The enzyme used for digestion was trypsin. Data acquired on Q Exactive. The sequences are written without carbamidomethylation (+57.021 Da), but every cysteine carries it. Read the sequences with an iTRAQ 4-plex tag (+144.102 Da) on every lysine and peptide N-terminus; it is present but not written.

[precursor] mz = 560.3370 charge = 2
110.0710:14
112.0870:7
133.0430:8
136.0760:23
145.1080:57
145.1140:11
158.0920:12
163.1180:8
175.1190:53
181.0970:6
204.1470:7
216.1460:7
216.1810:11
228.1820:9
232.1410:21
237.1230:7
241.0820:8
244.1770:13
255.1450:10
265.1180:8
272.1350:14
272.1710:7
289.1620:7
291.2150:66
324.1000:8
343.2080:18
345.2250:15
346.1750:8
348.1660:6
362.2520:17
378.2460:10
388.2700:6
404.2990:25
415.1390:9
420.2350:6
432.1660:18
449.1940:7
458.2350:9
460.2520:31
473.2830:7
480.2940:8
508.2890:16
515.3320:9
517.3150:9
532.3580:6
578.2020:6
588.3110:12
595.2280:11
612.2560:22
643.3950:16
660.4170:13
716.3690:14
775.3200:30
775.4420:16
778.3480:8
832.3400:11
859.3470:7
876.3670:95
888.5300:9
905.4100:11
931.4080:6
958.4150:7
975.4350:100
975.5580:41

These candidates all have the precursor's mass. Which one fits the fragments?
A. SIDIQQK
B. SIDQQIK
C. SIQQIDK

SIDQQIK, option B. How many b and y ions match? 7 for A, 11 for B and 6 for C.

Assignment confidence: strong
Annotation: cleaved tag at 145.1080, a1+ at 204.1470, b1+ at 232.1410, y1+ at 291.2150, b2+ at 345.2250, y2+ at 404.2990, b3+ at 460.2520, y3-NH3+ at 515.3320, y3+ at 532.3580, b4+ at 588.3110, y4-NH3+ at 643.3950, y4+ at 660.4170, b5+ at 716.3690, y5+ at 775.4420, y6+ at 888.5300